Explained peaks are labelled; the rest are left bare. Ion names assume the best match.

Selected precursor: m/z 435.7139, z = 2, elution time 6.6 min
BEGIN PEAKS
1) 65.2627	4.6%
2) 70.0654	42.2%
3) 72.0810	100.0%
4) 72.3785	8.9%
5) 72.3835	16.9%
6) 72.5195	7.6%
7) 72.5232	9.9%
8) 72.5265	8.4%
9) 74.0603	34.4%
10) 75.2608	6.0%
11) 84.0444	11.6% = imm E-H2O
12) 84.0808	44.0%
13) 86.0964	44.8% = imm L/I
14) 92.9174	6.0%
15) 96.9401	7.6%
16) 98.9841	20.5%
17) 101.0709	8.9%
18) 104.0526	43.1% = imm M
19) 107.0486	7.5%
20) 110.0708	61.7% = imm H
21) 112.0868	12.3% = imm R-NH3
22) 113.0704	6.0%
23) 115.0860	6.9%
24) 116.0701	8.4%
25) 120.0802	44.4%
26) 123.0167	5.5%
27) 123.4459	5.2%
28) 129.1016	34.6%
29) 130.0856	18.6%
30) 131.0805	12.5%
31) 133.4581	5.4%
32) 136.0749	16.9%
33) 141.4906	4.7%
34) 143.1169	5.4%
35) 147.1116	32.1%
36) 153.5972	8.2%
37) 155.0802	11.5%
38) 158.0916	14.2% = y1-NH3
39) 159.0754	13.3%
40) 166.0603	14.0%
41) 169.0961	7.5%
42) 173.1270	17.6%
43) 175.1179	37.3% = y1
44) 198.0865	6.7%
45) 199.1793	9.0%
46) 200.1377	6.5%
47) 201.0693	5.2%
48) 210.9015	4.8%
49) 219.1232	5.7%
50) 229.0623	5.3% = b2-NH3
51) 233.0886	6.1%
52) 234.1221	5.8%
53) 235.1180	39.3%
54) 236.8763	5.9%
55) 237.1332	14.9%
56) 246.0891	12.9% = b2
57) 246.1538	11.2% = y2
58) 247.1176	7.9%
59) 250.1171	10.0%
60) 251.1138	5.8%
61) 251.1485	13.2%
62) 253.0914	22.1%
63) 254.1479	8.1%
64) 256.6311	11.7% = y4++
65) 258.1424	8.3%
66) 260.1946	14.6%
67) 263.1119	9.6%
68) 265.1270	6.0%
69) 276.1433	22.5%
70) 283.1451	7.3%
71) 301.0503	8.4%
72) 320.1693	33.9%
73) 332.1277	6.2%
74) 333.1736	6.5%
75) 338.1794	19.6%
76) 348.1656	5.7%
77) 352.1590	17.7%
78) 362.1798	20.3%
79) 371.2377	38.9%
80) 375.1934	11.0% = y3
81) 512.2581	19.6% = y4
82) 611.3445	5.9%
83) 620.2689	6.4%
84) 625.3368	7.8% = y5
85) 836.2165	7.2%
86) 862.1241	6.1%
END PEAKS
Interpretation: MNLHEAR
ID confidence: 95%
Other possibilities: none close
Modified residues: none; Elemental formula: C35H59N13O11S; Precursor error: -5.2 ppm; Matched intensity: 23%; Bonds covered: 5 of 6; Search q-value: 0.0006; From protein: Uncharacterized protein (NITMOv2_2448, A0A0K2GD26); Organism: Nitrospira moscoviensis

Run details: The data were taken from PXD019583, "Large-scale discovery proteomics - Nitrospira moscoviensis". Organism: Nitrospira moscoviensis. Protease used: trypsin. These spectra were measured on Q Exactive.